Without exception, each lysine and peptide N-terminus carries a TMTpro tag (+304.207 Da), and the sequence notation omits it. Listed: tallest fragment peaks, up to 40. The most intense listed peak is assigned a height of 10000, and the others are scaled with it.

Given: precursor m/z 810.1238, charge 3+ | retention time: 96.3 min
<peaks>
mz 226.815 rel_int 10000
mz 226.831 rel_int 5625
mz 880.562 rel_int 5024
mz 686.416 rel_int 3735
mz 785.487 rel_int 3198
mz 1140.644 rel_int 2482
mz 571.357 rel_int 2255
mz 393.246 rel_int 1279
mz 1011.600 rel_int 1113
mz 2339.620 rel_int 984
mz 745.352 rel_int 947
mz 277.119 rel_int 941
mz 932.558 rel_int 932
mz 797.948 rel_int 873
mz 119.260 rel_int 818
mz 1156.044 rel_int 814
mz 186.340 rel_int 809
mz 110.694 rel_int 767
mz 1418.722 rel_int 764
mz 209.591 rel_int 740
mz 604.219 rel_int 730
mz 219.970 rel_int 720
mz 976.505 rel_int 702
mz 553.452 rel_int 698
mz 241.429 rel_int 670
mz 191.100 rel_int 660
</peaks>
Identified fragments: 571.357 is y5 | 686.416 is b4 | 785.487 is b5 | 880.562 is y8 | 932.558 is b6 | 1011.600 is y9 | 1140.644 is y10
Proposed peptide: GPLNVFENIEMPLVPVLSR
Conf.: strong, 90%
Precursor error: -1.0 ppm
Intensity explained: 39%
Bonds covered: 7 of 18
Precursor neutral mass: 2427.350 Da

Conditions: Enzyme: trypsin. Source instrument: Orbitrap Fusion Lumos.